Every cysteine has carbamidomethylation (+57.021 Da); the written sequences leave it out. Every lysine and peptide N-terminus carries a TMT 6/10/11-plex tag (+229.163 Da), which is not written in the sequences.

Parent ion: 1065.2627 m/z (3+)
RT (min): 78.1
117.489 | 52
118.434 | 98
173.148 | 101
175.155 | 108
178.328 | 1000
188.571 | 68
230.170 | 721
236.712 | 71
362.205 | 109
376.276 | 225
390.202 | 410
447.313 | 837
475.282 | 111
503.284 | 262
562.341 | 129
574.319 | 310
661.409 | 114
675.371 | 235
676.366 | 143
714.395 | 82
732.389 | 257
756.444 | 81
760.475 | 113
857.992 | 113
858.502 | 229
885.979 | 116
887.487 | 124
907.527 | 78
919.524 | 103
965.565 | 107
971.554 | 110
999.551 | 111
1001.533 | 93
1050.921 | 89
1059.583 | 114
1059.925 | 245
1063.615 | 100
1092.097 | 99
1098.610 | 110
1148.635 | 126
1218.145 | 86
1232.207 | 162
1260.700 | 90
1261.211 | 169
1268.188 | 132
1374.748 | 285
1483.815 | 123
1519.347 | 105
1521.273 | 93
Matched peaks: 230.170 is tag ion; 362.205 is a1+; 376.276 is y1+; 390.202 is b1+; 447.313 is y2+; 503.284 is b2+; 562.341 is y3+; 574.319 is b3+; 661.409 is y4+; 675.371 is b4+; 732.389 is b5+; 760.475 is y5+; 857.992 is b13++; 858.502 is b13++ 13C; 971.554 is a8+; 999.551 is b8+; 1059.583 is precursor-NH3+++; 1059.925 is precursor-NH3+++ 13C
Possible peptides: {"CLATGPGIASTVKTGEEVGFVVDAK": "99%"}
PTMs: only the fixed ones; Elemental formula: C133[13C]12H240N31[15N]3O43S; Theoretical neutral mass: 3192.7673 Da; Intensity explained: 52%; Protein match: Filamin-B (FLNB, O75369); Location: 1617-1641; Protein's organism: Homo sapiens; Neutral mass: 3192.766 Da; Order not shown by the fragments: P6-I8, A9-K13, T14-F20

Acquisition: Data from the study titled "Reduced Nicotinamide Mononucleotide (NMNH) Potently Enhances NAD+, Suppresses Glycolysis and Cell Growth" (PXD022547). The specimen is from Homo sapiens. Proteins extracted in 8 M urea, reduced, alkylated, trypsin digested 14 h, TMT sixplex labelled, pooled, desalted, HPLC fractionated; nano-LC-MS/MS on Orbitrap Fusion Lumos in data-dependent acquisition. Protein digestion was performed with trypsin. Instrument used: Orbitrap Fusion Lumos. Fragmentation used: HCD.